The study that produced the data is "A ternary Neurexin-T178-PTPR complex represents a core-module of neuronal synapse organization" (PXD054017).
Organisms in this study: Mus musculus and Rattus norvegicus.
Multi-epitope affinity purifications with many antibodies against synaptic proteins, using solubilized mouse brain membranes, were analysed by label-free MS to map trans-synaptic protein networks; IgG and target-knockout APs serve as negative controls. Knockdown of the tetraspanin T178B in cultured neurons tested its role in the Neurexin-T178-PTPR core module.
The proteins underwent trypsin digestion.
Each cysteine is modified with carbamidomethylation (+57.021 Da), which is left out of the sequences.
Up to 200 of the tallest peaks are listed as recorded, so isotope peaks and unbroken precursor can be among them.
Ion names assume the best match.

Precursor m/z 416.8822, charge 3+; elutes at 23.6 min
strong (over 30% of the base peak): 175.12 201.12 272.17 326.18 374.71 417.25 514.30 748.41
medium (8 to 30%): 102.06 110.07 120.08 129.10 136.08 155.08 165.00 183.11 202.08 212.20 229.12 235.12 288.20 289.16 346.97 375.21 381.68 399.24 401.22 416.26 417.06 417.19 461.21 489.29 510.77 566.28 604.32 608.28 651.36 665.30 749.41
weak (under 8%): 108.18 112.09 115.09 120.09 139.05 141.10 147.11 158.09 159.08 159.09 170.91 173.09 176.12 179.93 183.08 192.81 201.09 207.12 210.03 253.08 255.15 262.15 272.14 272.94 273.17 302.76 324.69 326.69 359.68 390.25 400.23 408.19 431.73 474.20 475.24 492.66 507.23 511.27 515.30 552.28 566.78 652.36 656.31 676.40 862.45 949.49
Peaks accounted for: 175.12: y(1) +R, 272.17: y(2) +P, 401.22: y(3) +E, 514.30: y(4) +I, 651.36: y(5) +H, 326.18: y(5)^2+, 748.41: y(6) +P, 374.71: y(6)^2+, 862.45: y(7) +N, 431.73: y(7)^2+, 949.49: y(8) +S, 475.24: y(8)^2+, 510.77: y(9)^2+ +A, 229.12: b(2) +VE, 158.09: y(1)-17, 255.15: y(2)-17, 566.28: y(10)-18^2+, 201.12: a(2), 159.08: internal AS, 173.09: internal EA-28, 183.08: internal EA-18, 201.09: internal EA, 202.08: internal SN, 207.12: internal PH-28, 235.12: internal PH, 102.06: imm. E, 110.07: imm. H, 112.09: imm. R-17, 176.12: y(1) isotope, 273.17: y(2) isotope, 326.69: y(5)^2+ isotope, 375.21: y(6)^2+ isotope, 511.27: y(9)^2+ isotope, 515.30: y(4) isotope, 566.78: y(10)-18^2+ isotope, 652.36: y(5) isotope, 749.41: y(6) isotope
Call: VEASNPHIEPR
Confidence: firm
Alternatives: none close
Modified residues: none | Molecular formula: C53H85N17O18 | Bonds covered: 9 of 10 | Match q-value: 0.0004